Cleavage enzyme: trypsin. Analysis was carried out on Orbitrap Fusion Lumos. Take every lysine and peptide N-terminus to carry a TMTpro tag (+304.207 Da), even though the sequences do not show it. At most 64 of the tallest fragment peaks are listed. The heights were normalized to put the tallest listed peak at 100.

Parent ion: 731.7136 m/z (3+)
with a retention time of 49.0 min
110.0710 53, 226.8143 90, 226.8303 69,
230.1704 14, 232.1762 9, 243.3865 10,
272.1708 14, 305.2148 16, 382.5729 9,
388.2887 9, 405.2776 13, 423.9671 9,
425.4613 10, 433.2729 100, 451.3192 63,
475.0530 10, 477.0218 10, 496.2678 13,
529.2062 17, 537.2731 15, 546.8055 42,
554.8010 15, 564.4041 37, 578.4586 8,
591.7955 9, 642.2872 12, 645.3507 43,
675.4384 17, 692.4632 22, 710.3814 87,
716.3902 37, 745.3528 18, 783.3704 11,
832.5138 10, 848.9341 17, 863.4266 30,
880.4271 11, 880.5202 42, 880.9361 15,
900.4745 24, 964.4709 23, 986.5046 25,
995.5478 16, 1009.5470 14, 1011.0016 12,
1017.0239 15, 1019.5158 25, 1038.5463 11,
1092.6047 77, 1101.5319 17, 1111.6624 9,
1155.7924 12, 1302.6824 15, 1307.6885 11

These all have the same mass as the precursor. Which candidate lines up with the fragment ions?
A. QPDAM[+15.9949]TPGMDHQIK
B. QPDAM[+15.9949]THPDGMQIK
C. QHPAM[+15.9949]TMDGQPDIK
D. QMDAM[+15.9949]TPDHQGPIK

Which one? B, QPDAM[+15.9949]THPDGMQIK.

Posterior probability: 0.99
Assigned peaks:
110.0710  H immonium
305.2148  intact tag
405.2776  a1
433.2729  b1
451.3192  y1
529.2062  int(PDGMQ)
546.8055  y7^2
564.4041  y2
642.2872  int(PDGMQI)
645.3507  b3
675.4384  y3-NH3
692.4632  y3
710.3814  precursor-CH4SO^3
716.3902  b4
848.9341  y13-CH4SO^2
863.4266  b5
880.5202  y5
880.9361  y13^2
900.4745  b6-CH4SO
964.4709  b6
995.5478  y6
1092.6047  y7
1101.5319  b7